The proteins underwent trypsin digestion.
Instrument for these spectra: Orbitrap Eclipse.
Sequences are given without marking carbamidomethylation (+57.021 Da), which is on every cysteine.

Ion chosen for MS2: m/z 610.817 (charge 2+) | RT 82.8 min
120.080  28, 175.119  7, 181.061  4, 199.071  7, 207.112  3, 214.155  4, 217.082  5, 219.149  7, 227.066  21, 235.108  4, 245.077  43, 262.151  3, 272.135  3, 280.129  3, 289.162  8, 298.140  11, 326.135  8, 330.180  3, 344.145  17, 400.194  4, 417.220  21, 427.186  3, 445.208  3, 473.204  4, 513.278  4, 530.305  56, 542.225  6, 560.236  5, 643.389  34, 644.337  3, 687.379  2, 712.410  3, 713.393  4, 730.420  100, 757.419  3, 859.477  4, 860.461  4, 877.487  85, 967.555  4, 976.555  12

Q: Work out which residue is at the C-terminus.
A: Arginine, i.e. R.

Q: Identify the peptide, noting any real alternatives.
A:
1. EDVFSILQNR	99%

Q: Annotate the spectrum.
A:
- imm(F), 120.080
- y1, 175.119
- int FS-28, 207.112
- a2, 217.082
- b2-18, 227.066
- int FS, 235.108
- b2, 245.077
- y2-17, 272.135
- y2, 289.162
- b3-18, 326.135
- b3, 344.145
- y3-17, 400.194
- y3, 417.220
- b4-18, 473.204
- y4-17, 513.278
- y4, 530.305
- b5-18, 560.236
- y5, 643.389
- y6-18, 712.410
- y6-17, 713.393
- y6, 730.420
- y7-18, 859.477
- y7-17, 860.461
- y7, 877.487
- y8, 976.555

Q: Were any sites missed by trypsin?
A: No.

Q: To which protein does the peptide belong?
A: Zinc metalloprotease egy1 (KIW84_032921, A0A9D5B2Z6, Pisum sativum), residues 170 to 179.

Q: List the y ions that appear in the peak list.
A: y1, y2, y3, y4, y5, y6, y7 and y8.

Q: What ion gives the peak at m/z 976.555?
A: For m/z 976.555, the assignment is y8: the last 8 residues (VFSILQNR), charge 1+.